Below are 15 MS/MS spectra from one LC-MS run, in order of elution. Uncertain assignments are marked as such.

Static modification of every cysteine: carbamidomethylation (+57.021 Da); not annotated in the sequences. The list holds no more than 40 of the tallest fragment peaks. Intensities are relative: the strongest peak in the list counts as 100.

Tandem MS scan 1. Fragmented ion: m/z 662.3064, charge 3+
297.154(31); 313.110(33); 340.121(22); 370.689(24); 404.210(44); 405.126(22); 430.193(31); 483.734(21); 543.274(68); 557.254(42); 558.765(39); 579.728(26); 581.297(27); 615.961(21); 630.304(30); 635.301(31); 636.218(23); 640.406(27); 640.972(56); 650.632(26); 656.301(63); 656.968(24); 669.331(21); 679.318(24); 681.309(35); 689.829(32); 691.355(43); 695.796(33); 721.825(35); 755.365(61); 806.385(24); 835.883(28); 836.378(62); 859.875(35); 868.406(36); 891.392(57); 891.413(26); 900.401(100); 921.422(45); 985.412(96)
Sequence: GKEDISQNKDDSSLSM(+15.99)SK (high)
Mass error: -4.1 ppm
Share of listed intensity explained: 60%
Precursor neutral mass: 1983.897 Da
Peak labels: 900.401 is y16^2; 985.412 is y9; 543.274 is b5; 656.301 is precursor-H2O^3; 755.365 is y7; 891.392 is y16-H2O^2; 640.972 is precursor-CH4SO^3; 404.210 is y4-CH4SO; 557.254 is y10^2; 868.406 is y16-CH4SO^2; 721.825 is y13^2; 689.829 is y13-CH4SO^2; 430.193 is b4; 297.154 is b3-H2O; 630.304 is b6; 835.883 is y15^2; 581.297 is y5; 806.385 is y8-CH4SO; 370.689 is b7-H2O^2; 405.126 is int. DDSS

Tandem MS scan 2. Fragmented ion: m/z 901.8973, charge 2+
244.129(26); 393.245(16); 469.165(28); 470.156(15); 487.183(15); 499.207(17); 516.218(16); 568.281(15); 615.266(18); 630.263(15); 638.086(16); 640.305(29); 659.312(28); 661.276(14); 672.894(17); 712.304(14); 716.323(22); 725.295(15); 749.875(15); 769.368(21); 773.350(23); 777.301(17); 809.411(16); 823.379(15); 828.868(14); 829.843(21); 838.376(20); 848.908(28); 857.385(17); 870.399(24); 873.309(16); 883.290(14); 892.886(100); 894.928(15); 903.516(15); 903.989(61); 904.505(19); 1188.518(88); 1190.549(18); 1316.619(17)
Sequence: EQNDKPYCQSCFVK (fairly high)
Mass error: +2.0 ppm
Share of listed intensity explained: 46%
Precursor neutral mass: 1801.780 Da
Peak labels: 892.886 is precursor-H2O^2; 1188.518 is y9; 640.305 is y5; 469.165 is b4-H2O; 244.129 is int. DK; 773.350 is y12^2; 716.323 is y11^2; 615.266 is b5; 857.385 is b7-H2O; 1316.619 is y10; 393.245 is y3; 470.156 is b4-NH3; 487.183 is b4; 828.868 is y13-NH3^2

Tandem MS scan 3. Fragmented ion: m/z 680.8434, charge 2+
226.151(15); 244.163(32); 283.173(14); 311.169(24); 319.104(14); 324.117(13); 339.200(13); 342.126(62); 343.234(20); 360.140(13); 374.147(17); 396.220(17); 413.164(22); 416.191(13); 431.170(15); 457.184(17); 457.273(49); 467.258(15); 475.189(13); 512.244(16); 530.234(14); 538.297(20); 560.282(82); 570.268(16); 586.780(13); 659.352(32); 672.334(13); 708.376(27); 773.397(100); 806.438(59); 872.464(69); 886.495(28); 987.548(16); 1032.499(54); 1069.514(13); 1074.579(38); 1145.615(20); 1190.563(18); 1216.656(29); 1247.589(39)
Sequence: LGGTCVNVGCVPK (high)
Mass error: +6.1 ppm
Share of listed intensity explained: 50%
Precursor neutral mass: 1359.672 Da
Peak labels: 773.397 is y7; 560.282 is y5; 872.464 is y8; 1032.499 is y9; 1247.589 is y12; 244.163 is y2; 659.352 is y6; 311.169 is b4-H2O; 343.234 is y3; 1190.563 is y11; 374.147 is int. CVN; 570.268 is b6-H2O; 431.170 is int. NVGC; 319.104 is int. GTC; 672.334 is precursor-NH3^2; 586.780 is y11-H2O^2

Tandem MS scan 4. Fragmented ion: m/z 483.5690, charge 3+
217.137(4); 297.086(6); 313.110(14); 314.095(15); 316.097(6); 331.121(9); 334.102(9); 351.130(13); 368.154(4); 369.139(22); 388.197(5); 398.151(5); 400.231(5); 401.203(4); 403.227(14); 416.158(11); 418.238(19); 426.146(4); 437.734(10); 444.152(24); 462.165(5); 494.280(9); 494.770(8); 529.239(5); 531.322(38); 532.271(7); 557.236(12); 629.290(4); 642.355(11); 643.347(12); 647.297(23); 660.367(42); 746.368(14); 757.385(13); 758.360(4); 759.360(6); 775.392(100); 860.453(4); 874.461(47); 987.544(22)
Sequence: QDSMLVDELRDK (high)
Mass error: -8.6 ppm
Share of listed intensity explained: 68%
Precursor neutral mass: 1447.685 Da
Peak labels: 775.392 is y6; 874.461 is y7; 660.367 is y5; 531.322 is y4; 444.152 is b4-H2O; 987.544 is y8; 418.238 is y3; 314.095 is b3-NH3; 313.110 is b3-H2O; 757.385 is y6-H2O; 557.236 is b5-H2O; 642.355 is y5-H2O; 437.734 is y7^2; 331.121 is b3; 494.280 is y8^2; 388.197 is y6^2; 400.231 is y3-H2O; 462.165 is b4; 758.360 is y6-NH3

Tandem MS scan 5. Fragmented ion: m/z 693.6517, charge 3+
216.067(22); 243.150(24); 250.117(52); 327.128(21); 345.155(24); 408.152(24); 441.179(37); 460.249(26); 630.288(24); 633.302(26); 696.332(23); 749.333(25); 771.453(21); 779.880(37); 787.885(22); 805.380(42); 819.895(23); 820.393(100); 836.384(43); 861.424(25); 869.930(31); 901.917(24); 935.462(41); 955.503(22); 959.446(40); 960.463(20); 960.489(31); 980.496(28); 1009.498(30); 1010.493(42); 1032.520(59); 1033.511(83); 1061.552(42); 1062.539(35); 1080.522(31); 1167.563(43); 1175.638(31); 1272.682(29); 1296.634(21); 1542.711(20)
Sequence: NYYPM(+15.99)VQSAFIEDDKSR (fairly high)
Mass error: -4.0 ppm
Share of listed intensity explained: 22%
Precursor neutral mass: 2077.933 Da
Peak labels: 250.117 is a2; 1167.563 is y10; 441.179 is b3; 1062.539 is y9-H2O; 1080.522 is y9; 1009.498 is y8; 749.333 is y6; 630.288 is int. PM(+15.99)VQSA; 819.895 is y14^2

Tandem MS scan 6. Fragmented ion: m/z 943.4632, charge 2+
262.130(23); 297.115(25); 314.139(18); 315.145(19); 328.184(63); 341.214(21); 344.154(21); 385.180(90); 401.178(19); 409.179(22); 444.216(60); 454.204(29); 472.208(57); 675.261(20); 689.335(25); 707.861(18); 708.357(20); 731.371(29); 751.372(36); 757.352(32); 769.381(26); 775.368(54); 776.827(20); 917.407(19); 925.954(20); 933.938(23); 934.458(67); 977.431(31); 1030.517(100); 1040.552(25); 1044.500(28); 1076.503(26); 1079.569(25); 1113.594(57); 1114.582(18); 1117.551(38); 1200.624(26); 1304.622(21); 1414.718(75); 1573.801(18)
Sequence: QNAASPSLSPGGLESDLSR (low)
Precursor neutral mass: 1884.912 Da
Peak labels: 1030.517 is y10; 385.180 is b4; 1414.718 is y14; 934.458 is precursor-H2O^2; 444.216 is a5; 472.208 is b5; 1117.551 is y11; 751.372 is y15^2; 454.204 is b5-H2O; 769.381 is b8; 297.115 is b3-NH3; 344.154 is int. NAAS; 708.357 is y14^2 iso1; 707.861 is y14^2

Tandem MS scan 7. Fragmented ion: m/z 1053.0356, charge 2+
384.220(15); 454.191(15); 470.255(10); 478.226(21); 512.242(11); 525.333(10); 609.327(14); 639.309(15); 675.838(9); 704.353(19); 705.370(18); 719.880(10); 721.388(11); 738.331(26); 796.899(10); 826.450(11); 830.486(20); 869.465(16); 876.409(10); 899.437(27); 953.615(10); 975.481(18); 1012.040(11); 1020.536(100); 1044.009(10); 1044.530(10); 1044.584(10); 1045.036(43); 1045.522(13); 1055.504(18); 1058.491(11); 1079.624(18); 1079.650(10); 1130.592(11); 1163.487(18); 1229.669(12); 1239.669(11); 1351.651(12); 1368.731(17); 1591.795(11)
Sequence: (-17.03)-QQVDNVAQCHIQLAQTLR (fairly high)
Mass error: +3.9 ppm
Share of listed intensity explained: 20%
Precursor neutral mass: 2104.057 Da
Peak labels: 738.331 is b7; 1163.487 is b10; 1079.624 is y9; 454.191 is b4; 1239.669 is y10; 826.450 is y14^2; 1044.009 is precursor-H2O^2; 719.880 is y12^2; 1044.530 is precursor-NH3^2; 675.838 is y11-NH3^2
Likely also present: VGNIEIKDLM(+15.99)VGDEASELR (2+, m/z 1052.53): 384.220 is b4; 704.353 is y6; 869.465 is b8; 1591.795 is y14

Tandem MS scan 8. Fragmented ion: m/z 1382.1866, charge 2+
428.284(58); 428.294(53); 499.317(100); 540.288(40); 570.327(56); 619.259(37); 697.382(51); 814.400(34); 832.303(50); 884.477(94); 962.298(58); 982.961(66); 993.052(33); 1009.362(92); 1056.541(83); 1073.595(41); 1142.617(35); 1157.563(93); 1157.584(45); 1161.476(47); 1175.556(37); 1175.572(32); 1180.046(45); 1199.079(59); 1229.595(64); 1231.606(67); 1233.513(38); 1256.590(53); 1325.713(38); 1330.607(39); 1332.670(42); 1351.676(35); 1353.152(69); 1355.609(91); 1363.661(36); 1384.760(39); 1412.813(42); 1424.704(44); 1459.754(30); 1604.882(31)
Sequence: IVENLQSFNEITAM(+15.99)TGDGVNDAPALK (fairly high)
Mass error: +5.6 ppm
Share of listed intensity explained: 26%
Precursor neutral mass: 2762.359 Da
Peak labels: 499.317 is y5; 884.477 is y9; 1157.563 is b10-NH3; 1056.541 is y11; 428.284 is y4; 697.382 is b6; 1157.584 is y12; 1459.754 is b13

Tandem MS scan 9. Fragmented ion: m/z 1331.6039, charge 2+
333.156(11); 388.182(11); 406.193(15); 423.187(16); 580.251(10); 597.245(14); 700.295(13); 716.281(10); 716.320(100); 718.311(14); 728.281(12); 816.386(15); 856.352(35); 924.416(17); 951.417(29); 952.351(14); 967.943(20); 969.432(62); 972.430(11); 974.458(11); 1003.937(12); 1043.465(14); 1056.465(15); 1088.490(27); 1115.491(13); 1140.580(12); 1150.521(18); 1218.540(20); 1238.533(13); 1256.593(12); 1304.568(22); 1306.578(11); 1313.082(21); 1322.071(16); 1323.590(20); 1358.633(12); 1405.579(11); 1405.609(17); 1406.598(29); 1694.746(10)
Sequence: SSSTAYMQLSSLTSEDSAVYFCAR picked at isotope +1 (medium); SSSTAYM(+15.99)LLSSLTSEDSAVYFCAR (very low)
More than one peptide fits the precursor and some of the fragments.
Precursor neutral mass: 2661.193 Da (M+1 peak)
Peak labels for the first candidate: 716.320 is y5; 969.432 is b9; 856.352 is b8; 951.417 is b9-H2O; 1088.490 is y9; 1304.568 is y11; 1405.609 is y12; 1322.071 is precursor-H2O^2; 423.187 is int. STAY; 1056.465 is b10; 406.193 is y3; 597.245 is b6; 700.295 is a7; 1256.593 is b12; 728.281 is b7

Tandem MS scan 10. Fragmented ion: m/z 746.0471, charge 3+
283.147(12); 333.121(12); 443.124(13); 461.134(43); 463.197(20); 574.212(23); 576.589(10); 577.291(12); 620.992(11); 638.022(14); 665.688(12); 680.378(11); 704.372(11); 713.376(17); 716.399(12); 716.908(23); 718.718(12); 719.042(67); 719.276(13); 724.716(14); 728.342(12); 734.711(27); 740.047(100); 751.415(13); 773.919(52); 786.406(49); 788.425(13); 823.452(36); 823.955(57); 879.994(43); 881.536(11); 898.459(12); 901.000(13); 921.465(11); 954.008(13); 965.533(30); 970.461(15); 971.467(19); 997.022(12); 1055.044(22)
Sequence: QDSM(+15.99)LVDELRDKLFQQVR (fairly high)
Mass error: -5.5 ppm
Share of listed intensity explained: 42%
Precursor neutral mass: 2235.119 Da
Peak labels: 740.047 is precursor-H2O^3; 823.955 is y13^2 iso1; 773.919 is y12^2; 879.994 is y14^2; 461.134 is b4-NH3; 823.452 is y13^2; 574.212 is b5-NH3; 724.716 is precursor-CH4SO^3; 997.022 is y16^2; 716.399 is y11^2

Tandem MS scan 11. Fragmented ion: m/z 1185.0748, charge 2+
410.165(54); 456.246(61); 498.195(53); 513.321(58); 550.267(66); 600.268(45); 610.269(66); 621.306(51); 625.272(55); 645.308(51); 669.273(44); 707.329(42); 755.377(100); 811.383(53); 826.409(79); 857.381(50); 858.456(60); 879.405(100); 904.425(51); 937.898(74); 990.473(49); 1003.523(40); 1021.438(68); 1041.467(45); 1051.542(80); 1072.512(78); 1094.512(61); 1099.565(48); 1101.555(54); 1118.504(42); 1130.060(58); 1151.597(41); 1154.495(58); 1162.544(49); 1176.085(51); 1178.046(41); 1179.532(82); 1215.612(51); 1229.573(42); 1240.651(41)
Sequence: NGPGTVDSQGQIEFLACYATLK (low)
Precursor neutral mass: 2368.135 Da
Peak labels: 755.377 is y6; 826.409 is y7; 410.165 is b5-NH3; 1176.085 is precursor-H2O^2; 1215.612 is y10; 1099.565 is y20^2; 1041.467 is b11

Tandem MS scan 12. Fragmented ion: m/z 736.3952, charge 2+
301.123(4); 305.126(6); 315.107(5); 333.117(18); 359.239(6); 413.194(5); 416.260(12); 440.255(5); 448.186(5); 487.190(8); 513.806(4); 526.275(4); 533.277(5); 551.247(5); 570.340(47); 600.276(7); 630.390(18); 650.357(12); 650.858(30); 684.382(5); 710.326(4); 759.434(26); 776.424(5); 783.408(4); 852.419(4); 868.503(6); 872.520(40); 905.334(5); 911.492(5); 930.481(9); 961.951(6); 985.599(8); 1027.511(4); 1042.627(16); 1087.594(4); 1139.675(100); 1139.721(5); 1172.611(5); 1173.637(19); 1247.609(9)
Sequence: TACPGLLETLGALR (high)
Mass error: -7.2 ppm
Share of listed intensity explained: 66%
Precursor neutral mass: 1470.776 Da
Peak labels: 1139.675 is y11; 570.340 is y11^2; 872.520 is y8; 759.434 is y7; 333.117 is b3; 630.390 is y6; 1042.627 is y10; 650.357 is y12^2; 416.260 is y4; 985.599 is y9; 487.190 is b5; 600.276 is b6; 305.126 is a3; 359.239 is y3; 315.107 is b3-H2O

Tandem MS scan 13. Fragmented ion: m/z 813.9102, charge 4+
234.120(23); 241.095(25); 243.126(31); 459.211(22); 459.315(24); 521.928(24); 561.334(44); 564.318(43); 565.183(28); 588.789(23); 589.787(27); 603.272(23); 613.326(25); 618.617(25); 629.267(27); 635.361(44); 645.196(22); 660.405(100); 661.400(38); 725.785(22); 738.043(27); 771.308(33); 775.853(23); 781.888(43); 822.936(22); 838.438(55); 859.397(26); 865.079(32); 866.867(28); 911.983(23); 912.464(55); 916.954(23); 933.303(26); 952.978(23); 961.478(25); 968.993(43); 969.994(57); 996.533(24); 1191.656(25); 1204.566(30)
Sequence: KITAFVPNDGCLNFIEENDEVLVAGFGRK (fairly high)
Mass error: -5.2 ppm
Share of listed intensity explained: 33%
Precursor neutral mass: 3251.612 Da
Peak labels: 660.405 is b6; 838.438 is y15^2; 635.361 is y6; 561.334 is b5; 564.318 is y5; 781.888 is y14^2; 968.993 is y17^2; 865.079 is y23^3; 911.983 is y16^2

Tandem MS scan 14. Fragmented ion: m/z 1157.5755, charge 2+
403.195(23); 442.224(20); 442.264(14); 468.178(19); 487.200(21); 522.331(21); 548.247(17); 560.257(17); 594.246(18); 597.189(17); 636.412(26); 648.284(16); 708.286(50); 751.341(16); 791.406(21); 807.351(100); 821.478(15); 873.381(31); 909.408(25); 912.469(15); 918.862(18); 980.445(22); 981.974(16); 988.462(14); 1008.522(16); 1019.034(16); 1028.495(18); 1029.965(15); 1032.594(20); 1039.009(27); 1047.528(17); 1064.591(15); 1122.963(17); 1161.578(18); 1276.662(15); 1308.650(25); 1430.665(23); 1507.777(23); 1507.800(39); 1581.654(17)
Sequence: GAVDSYDVTVDEELGEIYLVK (low)
Precursor neutral mass: 2313.136 Da
Peak labels: 807.351 is b8; 708.286 is b7; 1507.800 is y13; 522.331 is y4; 821.478 is y7

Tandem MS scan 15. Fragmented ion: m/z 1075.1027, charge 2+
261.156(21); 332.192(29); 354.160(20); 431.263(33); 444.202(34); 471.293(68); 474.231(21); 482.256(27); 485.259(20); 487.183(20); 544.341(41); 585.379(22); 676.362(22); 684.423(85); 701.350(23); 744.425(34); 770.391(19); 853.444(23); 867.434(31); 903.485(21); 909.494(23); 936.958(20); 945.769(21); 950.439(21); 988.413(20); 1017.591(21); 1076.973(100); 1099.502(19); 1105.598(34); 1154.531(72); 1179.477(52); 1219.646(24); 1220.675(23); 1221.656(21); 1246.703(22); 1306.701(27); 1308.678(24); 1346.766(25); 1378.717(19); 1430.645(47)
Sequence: FLAVIVEASGGGAFM(+15.99)VLPLNK (fairly high)
Mass error: +11.9 ppm
Share of listed intensity explained: 24%
Precursor neutral mass: 2148.191 Da
Peak labels: 471.293 is y4; 544.341 is b5; 1105.598 is y10; 431.263 is b4; 332.192 is b3; 1306.701 is y13; 1219.646 is y12; 909.494 is y18^2; 261.156 is b2

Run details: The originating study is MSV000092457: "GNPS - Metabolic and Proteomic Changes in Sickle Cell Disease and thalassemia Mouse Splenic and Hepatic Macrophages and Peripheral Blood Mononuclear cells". Sample from Mus musculus. Conditions of this sample: material: spleen macrophages; health: beta-thalassemia; genotype: Hbbth3/+ (heterozygous beta1/beta2 globin deletion). The peptides come from proteins digested with trypsin. Instrument: timsTOF Pro 2.